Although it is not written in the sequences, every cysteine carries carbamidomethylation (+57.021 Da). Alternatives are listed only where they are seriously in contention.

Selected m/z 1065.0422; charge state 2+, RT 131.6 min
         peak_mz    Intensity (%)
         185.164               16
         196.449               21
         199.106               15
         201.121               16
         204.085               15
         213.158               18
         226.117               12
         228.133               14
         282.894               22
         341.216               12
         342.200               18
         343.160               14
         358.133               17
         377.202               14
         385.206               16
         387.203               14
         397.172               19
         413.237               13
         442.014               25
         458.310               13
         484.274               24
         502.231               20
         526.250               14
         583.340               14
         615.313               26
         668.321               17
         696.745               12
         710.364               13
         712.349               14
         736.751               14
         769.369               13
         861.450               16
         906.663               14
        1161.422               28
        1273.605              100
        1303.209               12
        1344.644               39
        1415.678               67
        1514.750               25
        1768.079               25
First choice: LVEAAMVAAPEADLLEETEK 0.99
Mods: none
Error: +4.2 ppm
Share of listed intensity explained: 47%
Cleavages seen: 10 of 19
Source protein: A-kinase anchoring protein 9 (AKAP9, A0A671W395)
Organism: Sparus aurata
Observed mass: 2128.070 Da
Order taken from the database: L1-V2, P10-D13, L14-E17, T18-K20
Annotated peaks: y11 at 1273.605, y13 at 1415.678, y12 at 1344.644, b6 at 615.313, y14 at 1514.750, b5 at 484.274, b3 at 342.200, b2 at 213.158, a2 at 185.164, y7 at 861.450, int. PEADL at 526.250, y3 at 377.202, b4 at 413.237

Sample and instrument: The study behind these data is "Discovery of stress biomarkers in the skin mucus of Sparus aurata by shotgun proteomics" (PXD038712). Source species: Sparus aurata. Gilthead seabream were exposed to mild and more intense levels of different stressors (overcrowding, repeated net-handling, hypoxia) in triplicate tanks, with four fish per tank sampled. Skin mucus proteomes were profiled by shotgun proteomics to find minimally invasive stress biomarkers and stress-related pathway changes. Sample conditions: material: skin mucus; treatment: hypoxia. Protein cleavage by trypsin. Which instrument? Q Exactive.